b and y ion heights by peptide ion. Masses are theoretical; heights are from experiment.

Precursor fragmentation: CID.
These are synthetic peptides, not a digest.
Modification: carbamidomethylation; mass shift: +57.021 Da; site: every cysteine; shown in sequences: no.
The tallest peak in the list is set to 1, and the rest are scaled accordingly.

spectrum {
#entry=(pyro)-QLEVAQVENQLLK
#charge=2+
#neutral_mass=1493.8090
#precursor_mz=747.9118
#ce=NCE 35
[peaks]
- 1348.711 <0.460> "b12+"
- 1235.627 <0.320> "b11+"
- 1141.658 <0.020> "y10+"
- 1122.543 <0.160> "b10+"
- 1042.589 <0.690> "y9+"
- 994.484 <0.030> "b9+"
- 971.552 <0.670> "y8+"
- 880.441 <0.220> "b8+"
- 843.493 <0.930> "y7+"
- 751.398 <0.070> "b7+"
- 692.396 <0.010> "y12++"
- 652.330 <0.280> "b6+"
- 635.854 <0.130> "y11++"
- 615.382 <0.510> "y5+"
- 571.332 <0.280> "y10++"
- 524.271 <1.000> "b5+"
- 521.798 <0.060> "y9++"
- 501.340 <0.140> "y4+"
- 486.280 <0.070> "y8++"
- 453.234 <0.880> "b4+"
- 422.250 <0.050> "y7++"
- 373.281 <0.150> "y3+"
- 354.166 <0.350> "b3+"
- 260.197 <0.130> "y2+"
- 225.123 <0.030> "b2+"
}

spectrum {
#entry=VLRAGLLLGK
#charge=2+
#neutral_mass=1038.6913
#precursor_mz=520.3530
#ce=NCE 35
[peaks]
- 893.593 <0.420> "b9+"
- 836.572 <0.960> "b8+"
- 723.488 <1.000> "b7+"
- 671.445 <0.030> "y7+"
- 610.404 <0.410> "b6+"
- 600.408 <0.040> "y6+"
- 543.386 <0.010> "y5+"
- 497.319 <0.090> "b5+"
- 447.300 <0.020> "b9++"
- 440.298 <0.070> "b4+"
- 430.302 <0.140> "y4+"
- 418.789 <0.020> "b8++"
- 414.277 <0.010> "y8++"
- 369.261 <0.040> "b3+"
- 362.247 <0.070> "b7++"
- 317.218 <0.380> "y3+"
- 305.705 <0.010> "b6++"
- 204.134 <0.450> "y2+"
- 147.113 <0.010> "y1+"
}

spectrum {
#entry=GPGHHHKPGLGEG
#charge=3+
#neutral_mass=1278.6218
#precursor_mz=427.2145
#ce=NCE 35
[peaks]
- 751.375 <0.012> "b7+"
- 657.357 <0.049> "y7+"
- 623.280 <0.037> "b6+"
- 611.807 <0.062> "y12++"
- 602.802 <0.420> "b12++"
- 563.281 <0.407> "y11++"
- 538.281 <0.346> "b11++"
- 534.770 <0.074> "y10++"
- 529.262 <0.160> "y6+"
- 509.770 <0.222> "b10++"
- 486.221 <0.086> "b5+"
- 466.241 <0.086> "y9++"
- 397.711 <0.321> "y8++"
- 376.191 <0.321> "b7++"
- 375.187 <0.049> "y4+"
- 349.162 <1.000> "b4+"
- 329.182 <0.099> "y7++"
- 312.143 <0.062> "b6++"
- 262.103 <0.025> "y3+"
- 205.082 <0.037> "y2+"
- 155.081 <0.049> "b2+"
}

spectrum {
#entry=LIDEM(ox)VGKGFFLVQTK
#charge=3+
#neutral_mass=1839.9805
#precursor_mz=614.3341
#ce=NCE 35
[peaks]
- 1253.623 <0.040> "b11+"
- 1124.646 <0.020> "y10+"
- 1106.555 <0.110> "b10+"
- 959.487 <0.120> "b9+"
- 939.530 <0.120> "y8+"
- 902.465 <0.090> "b8+"
- 882.508 <0.070> "y7+"
- 864.455 <0.060> "y15++"
- 847.945 <0.250> "b15++"
- 807.913 <0.090> "y14++"
- 797.421 <0.330> "b14++"
- 774.370 <0.030> "b7+"
- 750.400 <0.060> "y13++"
- 735.440 <0.740> "y6+"
- 733.392 <0.310> "b13++"
- 717.349 <0.130> "b6+"
- 685.879 <0.080> "y12++"
- 683.857 <0.760> "b12++"
- 627.315 <0.300> "b11++"
- 618.280 <0.020> "b5+"
- 588.372 <1.000> "y5+"
- 562.827 <0.080> "y10++"
- 553.781 <0.410> "b10++"
- 534.316 <0.090> "y9++"
- 480.247 <0.160> "b9++"
- 475.287 <0.850> "y4+"
- 471.245 <0.070> "b4+"
- 470.269 <0.210> "y8++"
- 451.736 <0.150> "b8++"
- 441.758 <0.150> "y7++"
- 376.219 <0.260> "y3+"
- 368.224 <0.330> "y6++"
- 342.202 <0.060> "b3+"
- 294.689 <0.050> "y5++"
- 248.160 <0.100> "y2+"
- 227.175 <0.040> "b2+"
}

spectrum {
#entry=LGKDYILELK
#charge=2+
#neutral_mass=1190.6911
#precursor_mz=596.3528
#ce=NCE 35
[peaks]
- 1078.614 <0.089> "y9+"
- 1045.593 <0.311> "b9+"
- 1021.593 <0.067> "y8+"
- 932.509 <0.689> "b8+"
- 893.498 <1.000> "y7+"
- 803.466 <0.200> "b7+"
- 778.471 <0.533> "y6+"
- 690.382 <0.178> "b6+"
- 615.408 <0.400> "y5+"
- 577.298 <0.111> "b5+"
- 539.811 <0.844> "y9++"
- 511.300 <0.622> "y8++"
- 502.324 <0.378> "y4+"
- 414.235 <0.222> "b4+"
- 389.739 <0.022> "y6++"
- 389.239 <0.089> "y3+"
- 299.208 <0.089> "b3+"
- 260.197 <0.378> "y2+"
}

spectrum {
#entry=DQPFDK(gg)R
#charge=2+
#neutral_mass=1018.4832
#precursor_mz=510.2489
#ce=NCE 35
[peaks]
- 776.405 <1.000> "y5+"
- 679.352 <0.030> "y4+"
- 603.241 <0.100> "b5+"
- 532.284 <0.040> "y3+"
- 488.214 <0.020> "b4+"
- 452.735 <0.090> "y6++"
- 417.257 <0.250> "y2+"
- 388.706 <0.810> "y5++"
- 244.093 <0.290> "b2+"
}

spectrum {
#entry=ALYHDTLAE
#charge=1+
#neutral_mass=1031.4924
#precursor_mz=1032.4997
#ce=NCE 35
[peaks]
- 961.463 <0.010> "y8+"
- 885.446 <1.000> "b8+"
- 848.378 <0.090> "y7+"
- 814.409 <0.680> "b7+"
- 701.325 <0.240> "b6+"
- 685.315 <0.130> "y6+"
- 600.278 <0.130> "b5+"
- 485.251 <0.040> "b4+"
}